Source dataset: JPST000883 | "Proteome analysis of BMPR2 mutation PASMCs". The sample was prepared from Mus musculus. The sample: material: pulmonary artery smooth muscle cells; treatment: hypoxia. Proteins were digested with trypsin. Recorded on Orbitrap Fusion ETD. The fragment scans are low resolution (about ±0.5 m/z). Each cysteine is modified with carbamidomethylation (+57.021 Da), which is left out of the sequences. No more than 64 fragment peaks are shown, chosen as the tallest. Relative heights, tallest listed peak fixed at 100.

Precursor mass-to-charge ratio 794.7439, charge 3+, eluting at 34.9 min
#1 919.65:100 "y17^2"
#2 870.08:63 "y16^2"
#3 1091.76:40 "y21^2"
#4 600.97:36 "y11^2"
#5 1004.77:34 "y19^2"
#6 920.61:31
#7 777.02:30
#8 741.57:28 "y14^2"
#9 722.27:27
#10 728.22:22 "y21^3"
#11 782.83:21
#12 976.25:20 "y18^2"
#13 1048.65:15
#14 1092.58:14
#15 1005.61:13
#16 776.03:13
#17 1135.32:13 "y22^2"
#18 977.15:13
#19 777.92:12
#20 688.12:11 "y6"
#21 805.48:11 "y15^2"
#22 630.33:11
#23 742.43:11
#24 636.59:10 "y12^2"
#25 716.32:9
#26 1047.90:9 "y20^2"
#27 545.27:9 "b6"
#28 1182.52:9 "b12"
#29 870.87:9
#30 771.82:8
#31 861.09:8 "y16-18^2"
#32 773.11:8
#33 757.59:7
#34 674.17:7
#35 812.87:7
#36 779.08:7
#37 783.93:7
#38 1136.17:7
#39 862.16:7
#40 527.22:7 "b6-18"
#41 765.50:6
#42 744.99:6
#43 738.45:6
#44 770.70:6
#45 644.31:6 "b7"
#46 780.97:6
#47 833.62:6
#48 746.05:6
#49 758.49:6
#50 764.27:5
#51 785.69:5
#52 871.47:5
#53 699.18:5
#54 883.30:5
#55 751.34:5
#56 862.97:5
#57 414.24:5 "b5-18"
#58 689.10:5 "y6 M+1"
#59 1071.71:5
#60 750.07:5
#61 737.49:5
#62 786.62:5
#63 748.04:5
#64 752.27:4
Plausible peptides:
1) ISSSGIVEQPLAPADKTPGTEER (very high, 99%)
Mods: none
Formula: C101H168N28O38
Mass error: +1.0 ppm
Bond coverage: 12 of 22
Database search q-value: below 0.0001
Protein: Protein O-mannosyl-transferase TMTC3 (Tmtc3, Q8BRH0)
Position in protein: 823-845
Measured neutral mass: 2381.210 Da